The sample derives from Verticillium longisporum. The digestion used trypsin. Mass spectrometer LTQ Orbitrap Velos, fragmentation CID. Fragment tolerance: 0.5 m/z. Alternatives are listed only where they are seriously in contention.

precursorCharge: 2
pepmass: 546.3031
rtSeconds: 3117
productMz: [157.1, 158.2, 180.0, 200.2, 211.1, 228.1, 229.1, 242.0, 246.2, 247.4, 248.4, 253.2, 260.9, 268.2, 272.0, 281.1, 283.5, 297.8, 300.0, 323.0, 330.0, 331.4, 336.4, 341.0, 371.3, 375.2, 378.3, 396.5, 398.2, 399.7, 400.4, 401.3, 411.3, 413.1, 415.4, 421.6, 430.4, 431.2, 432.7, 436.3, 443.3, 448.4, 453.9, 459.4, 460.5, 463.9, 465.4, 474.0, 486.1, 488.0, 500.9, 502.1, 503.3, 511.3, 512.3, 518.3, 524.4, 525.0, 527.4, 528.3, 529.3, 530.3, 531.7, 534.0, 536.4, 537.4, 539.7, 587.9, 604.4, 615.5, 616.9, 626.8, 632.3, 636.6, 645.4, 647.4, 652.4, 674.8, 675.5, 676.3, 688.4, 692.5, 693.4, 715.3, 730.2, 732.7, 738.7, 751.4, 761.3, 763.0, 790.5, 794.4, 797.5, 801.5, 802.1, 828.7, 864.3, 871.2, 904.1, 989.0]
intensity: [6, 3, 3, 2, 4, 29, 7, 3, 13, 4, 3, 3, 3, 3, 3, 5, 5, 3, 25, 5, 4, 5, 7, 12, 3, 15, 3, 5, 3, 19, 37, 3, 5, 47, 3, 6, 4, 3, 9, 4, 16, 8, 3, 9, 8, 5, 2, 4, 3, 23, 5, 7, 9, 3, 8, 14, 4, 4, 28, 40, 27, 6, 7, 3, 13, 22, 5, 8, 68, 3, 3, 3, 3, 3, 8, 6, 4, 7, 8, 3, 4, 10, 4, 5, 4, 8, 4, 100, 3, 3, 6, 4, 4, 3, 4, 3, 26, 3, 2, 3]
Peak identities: 246.2: y2, 400.4: y4, 604.4: y6, 751.4: y7, 864.3: y8, 432.7: y8^2+, 228.1: b2, 341.0: b3, 692.5: b6, 157.1: y1-H2O, 211.1: b2-NH3, 527.4: b5-H2O, 528.3: b5-NH3, 200.2: a2, 537.4: p-H2O^2+, 401.3: y4 13C, 693.4: b6 13C
Top hit: INIFGFPGAR (confidence 65%); else LNIFGFPGAR (confidence 30%)